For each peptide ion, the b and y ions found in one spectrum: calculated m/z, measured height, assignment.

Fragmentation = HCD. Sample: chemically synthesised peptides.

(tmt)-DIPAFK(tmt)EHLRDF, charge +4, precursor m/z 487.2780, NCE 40
816.400/7 [y6];
773.440/2 [b5];
744.912/6 [y10^2+];
696.385/10 [y9^2+];
687.357/14 [y5];
660.867/16 [y8^2+];
630.374/10 [b7^2+];
626.371/27 [b4];
587.333/26 [y7^2+];
565.852/10 [b6^2+];
555.334/7 [b3];
550.298/17 [y4];
496.944/2 [y10^3+];
458.281/100 [b2];
440.914/2 [y8^3+];
437.214/6 [y3];
391.891/2 [y7^3+];
345.197/74 [b1];
344.182/5 [y5^2+];
281.113/1 [y2];
166.086/2 [y1]

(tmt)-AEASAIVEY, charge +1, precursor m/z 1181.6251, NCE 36
1000.551/3 [b8];
871.509/10 [b7];
772.440/40 [b6];
659.356/100 [b5];
588.319/85 [b4];
501.287/34 [b3];
430.250/44 [b2];
301.207/17 [b1]

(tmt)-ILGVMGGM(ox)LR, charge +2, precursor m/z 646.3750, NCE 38
1117.631/4 [b9];
1004.547/6 [b8];
949.496/11 [y9];
857.512/37 [b7];
836.412/9 [y8];
800.490/11 [b6];
743.469/20 [b5];
680.322/6 [y6];
612.428/50 [b4];
513.360/29 [b3];
456.338/38 [b2];
343.254/100 [b1];
288.203/16 [y2];
175.119/62 [y1]

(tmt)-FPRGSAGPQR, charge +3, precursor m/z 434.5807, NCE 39
902.505/1 [b7];
828.443/1 [y8];
672.342/22 [y7];
615.321/5 [y6];
564.312/20 [b9^2+];
528.289/18 [y5];
500.282/8 [b8^2+];
463.252/19 [y9^2+];
457.252/27 [y4];
451.756/100 [b7^2+];
423.245/9 [b6^2+];
400.230/13 [y3];
387.727/4 [b5^2+];
377.239/41 [b1];
344.211/7 [b4^2+];
315.700/13 [b3^2+];
303.178/5 [y2];
229.130/3 [y4^2+];
200.619/6 [y3^2+];
175.119/53 [y1]

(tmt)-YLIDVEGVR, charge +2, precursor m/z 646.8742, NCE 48
962.540/2 [b6];
900.515/3 [y8];
833.497/5 [b5];
787.431/3 [y7];
734.429/64 [b4];
674.347/5 [y6];
619.402/14 [b3];
559.320/49 [y5];
506.318/51 [b2];
460.251/8 [y4];
393.234/84 [b1];
331.209/65 [y3];
274.187/7 [y2];
175.119/100 [y1]

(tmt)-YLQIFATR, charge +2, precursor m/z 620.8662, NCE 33
1066.613/11 [b7];
965.566/19 [b6];
894.529/22 [b5];
848.499/24 [y7];
747.460/45 [b4];
735.415/17 [y6];
634.376/59 [b3];
607.356/14 [y5];
506.318/29 [b2];
494.272/11 [y4];
393.234/58 [b1];
347.204/11 [y3];
276.167/9 [y2];
175.119/100 [y1]

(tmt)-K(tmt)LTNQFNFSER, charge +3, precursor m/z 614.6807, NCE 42
1255.607/8 [y10];
1142.522/12 [y9];
1043.661/4 [b5];
1041.475/10 [y8];
927.432/15 [y7];
915.603/7 [b4];
834.461/7 [b10^2+];
801.560/3 [b3];
799.373/20 [y6];
700.512/4 [b2];
652.890/39 [b7^2+];
652.305/23 [y5];
595.869/30 [b6^2+];
587.428/15 [b1];
538.262/19 [y4];
522.334/77 [b5^2+];
521.241/7 [y8^2+];
458.305/58 [b4^2+];
401.284/34 [b3^2+];
391.194/17 [y3];
350.760/27 [b2^2+];
304.162/10 [y2];
294.218/41 [b1^2+];
175.119/100 [y1]

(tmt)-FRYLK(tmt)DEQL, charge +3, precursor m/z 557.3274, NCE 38
861.488/25 [y5];
705.911/75 [b7^2+];
641.390/100 [b6^2+];
377.239/50 [b1];
267.173/100 [b2^2+];
260.160/50 [y2];
132.102/75 [y1]

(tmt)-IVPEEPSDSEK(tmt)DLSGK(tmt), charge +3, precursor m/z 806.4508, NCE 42
1620.885/1 [y11];
1321.773/2 [y8];
1105.698/1 [y6];
1096.572/1 [b8];
988.515/9 [y14^2+];
892.970/1 [b12^2+];
875.467/2 [y12^2+];
810.946/9 [y11^2+];
797.461/5 [b5];
762.419/1 [y10^2+];
748.440/8 [y5];
718.904/1 [y9^2+];
668.418/5 [b4];
661.390/12 [y8^2+];
633.413/18 [y4];
617.874/1 [y7^2+];
553.353/4 [y6^2+];
520.329/14 [y3];
442.323/43 [b2];
433.297/11 [y2];
376.276/7 [y1];
343.254/100 [b1]

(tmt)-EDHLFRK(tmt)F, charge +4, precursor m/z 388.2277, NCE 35
611.299/20 [b3];
596.345/4 [y7^2+];
538.832/8 [y6^2+];
523.344/15 [y2];
474.240/100 [b2];
470.303/78 [y5^2+];
413.760/56 [y4^2+];
362.695/3 [b4^2+];
359.557/9 [y6^3+];
359.213/21 [b1];
343.189/4 [b6^3+];
340.226/22 [y3^2+];
306.153/20 [b3^2+];
166.086/7 [y1]

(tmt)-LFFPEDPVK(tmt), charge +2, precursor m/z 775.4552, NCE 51
637.391/4 [b3];
572.397/22 [y3];
490.323/30 [b2];
475.344/8 [y2];
376.276/39 [y1];
343.254/100 [b1]

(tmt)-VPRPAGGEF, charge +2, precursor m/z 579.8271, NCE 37
993.568/2 [b8];
864.525/2 [b7];
830.416/100 [y8];
582.393/5 [b3];
577.262/27 [y6];
497.288/19 [b8^2+];
432.766/5 [b7^2+];
409.172/2 [y4];
404.256/3 [b6^2+];
375.745/3 [b5^2+];
329.239/58 [b1];
295.129/2 [y2];
166.086/17 [y1]

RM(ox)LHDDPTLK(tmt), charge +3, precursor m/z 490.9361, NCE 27
917.514/3 [y6];
802.487/4 [y5];
784.341/22 [b6];
687.460/38 [y4];
669.314/4 [b5];
590.407/17 [y3];
554.287/4 [b4];
548.266/3 [b9^2+];
491.724/8 [b8^2+];
489.360/26 [y2];
441.200/11 [b7^2+];
392.674/100 [b6^2+];
376.276/29 [y1];
344.234/40 [y4^2+];
335.160/12 [b5^2+];
277.647/7 [b4^2+]

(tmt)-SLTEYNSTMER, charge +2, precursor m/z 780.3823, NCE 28
1385.646/44 [b10];
1256.603/15 [b9];
1243.562/29 [y10];
1130.478/42 [y9];
1125.562/21 [b8];
1029.431/17 [y8];
1024.515/10 [b7];
937.483/24 [b6];
900.388/47 [y7];
823.440/21 [b5];
737.325/15 [y6];
660.377/62 [b4];
623.282/9 [y5];
536.250/7 [y4];
531.334/28 [b3];
435.202/7 [y3];
430.286/42 [b2];
317.202/56 [b1];
304.162/6 [y2];
175.119/100 [y1]